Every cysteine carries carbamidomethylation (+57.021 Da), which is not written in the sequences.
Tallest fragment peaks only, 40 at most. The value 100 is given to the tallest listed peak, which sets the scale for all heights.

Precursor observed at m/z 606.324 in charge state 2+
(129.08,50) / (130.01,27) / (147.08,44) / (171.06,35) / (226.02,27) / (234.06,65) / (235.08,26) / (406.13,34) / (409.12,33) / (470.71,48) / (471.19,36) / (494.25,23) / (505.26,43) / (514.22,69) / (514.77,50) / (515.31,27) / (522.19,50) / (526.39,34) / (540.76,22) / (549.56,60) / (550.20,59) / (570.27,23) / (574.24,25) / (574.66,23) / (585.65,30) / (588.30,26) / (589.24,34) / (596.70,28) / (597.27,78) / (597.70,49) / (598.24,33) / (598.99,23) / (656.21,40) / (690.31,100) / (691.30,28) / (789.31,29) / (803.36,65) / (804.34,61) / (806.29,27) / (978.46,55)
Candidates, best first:
#1 LASHLANVGDSK	0.99
Chemical formula: C51H86N16O18
Cleavages seen: 9 of 11
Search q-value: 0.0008
Observed mass: 1210.633 Da
What each peak is:
y1-18 129.08
y1 147.08
y2 234.06
y4 406.13
b4 409.12
y9(2+) 470.71
a5 494.25
y5 505.26
y10(2+) 514.22
b5 522.19
y11-18(2+) 540.76
y11(2+) 550.20
prec-18(2+) 597.27
y7 690.31
y7 isotope 691.30
b8-17 789.31
y8 803.36
b8 806.29
b10 978.46

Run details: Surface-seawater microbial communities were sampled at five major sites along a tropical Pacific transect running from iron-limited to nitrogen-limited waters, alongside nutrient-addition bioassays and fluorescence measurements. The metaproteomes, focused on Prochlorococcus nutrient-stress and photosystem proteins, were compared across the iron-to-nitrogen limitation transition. Sample details: organism: marine plankton community; material: filtered near-surface seawater particles. Protein digestion was performed with trypsin. The measurements were made on Orbitrap Fusion. Fragment tolerance: 0.5 m/z.